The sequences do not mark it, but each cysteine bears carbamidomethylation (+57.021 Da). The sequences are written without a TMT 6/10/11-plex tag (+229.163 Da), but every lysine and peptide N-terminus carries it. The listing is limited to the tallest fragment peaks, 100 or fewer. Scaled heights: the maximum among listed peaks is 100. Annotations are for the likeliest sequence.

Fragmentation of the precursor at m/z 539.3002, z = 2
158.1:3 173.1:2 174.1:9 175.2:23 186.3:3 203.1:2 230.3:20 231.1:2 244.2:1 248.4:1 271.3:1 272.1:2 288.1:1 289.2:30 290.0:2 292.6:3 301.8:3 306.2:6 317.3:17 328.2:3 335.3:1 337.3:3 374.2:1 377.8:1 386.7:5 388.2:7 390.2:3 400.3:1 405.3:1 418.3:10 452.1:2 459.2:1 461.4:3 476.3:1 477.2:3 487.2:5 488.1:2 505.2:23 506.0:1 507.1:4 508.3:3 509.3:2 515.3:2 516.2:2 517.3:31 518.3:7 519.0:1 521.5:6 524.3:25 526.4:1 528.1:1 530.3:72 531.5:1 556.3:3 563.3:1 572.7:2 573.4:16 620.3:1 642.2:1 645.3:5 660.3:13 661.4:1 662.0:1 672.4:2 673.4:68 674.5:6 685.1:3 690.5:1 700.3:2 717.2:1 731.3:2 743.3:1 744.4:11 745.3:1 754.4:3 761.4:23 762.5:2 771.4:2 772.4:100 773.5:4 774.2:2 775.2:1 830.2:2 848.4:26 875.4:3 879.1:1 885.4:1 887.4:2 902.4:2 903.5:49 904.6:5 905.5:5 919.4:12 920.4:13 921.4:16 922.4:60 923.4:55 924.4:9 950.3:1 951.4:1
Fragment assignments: y1 175.2 | y2 306.2 | y5 573.4 | y6 660.3 | y7 761.4 | b1 317.3 | b2 418.3 | b3 505.2 | b5 673.4 | b6 772.4 | b7 903.5 | y1-NH3 158.1 | y3-NH3 388.2 | y5-NH3 556.3 | y7-NH3 744.4 | b3-H2O 487.2 | b6-H2O 754.4 | a1 289.2 | a2 390.2 | a3 477.2 | a5 645.3 | precursor-H2O 2+ 530.3 | b3-H2O isotope 488.1 | y6 isotope 661.4 | b5 isotope 674.5 | y7-NH3 isotope 745.3 | y7 isotope 762.5 | b6 isotope 773.5 | b7 isotope 904.6
Suggested sequence: STSPAVMR
Assignment confidence: 99%
Modifications: only the fixed ones; Backbone bonds with an ion: 6 of 7; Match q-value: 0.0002; From protein: Ribosome production factor 1 (PAPYR_6219, A0ABQ8UI52); Position in protein: 1225-1232; Precursor neutral mass: 1076.586 Da; Stretches of unproven order: P4-A5

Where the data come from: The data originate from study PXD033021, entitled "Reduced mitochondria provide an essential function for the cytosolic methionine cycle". Origin (species): Paratrimastix pyriformis. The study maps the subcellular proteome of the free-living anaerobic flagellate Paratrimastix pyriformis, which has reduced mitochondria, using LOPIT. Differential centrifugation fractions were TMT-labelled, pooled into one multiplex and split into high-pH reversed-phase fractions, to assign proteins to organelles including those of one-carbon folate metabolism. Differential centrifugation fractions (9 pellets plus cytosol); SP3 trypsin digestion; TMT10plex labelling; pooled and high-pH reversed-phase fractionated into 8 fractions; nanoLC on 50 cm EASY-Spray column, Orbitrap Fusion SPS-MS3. Experimental condition: material: cells; tmt channels: differential centrifugation subcellular fractions (LOPIT). enzyme=trypsin. Mass spectrometer: Orbitrap Fusion. Fragmentation method: CID. The fragment scans are low resolution (about ±0.5 m/z).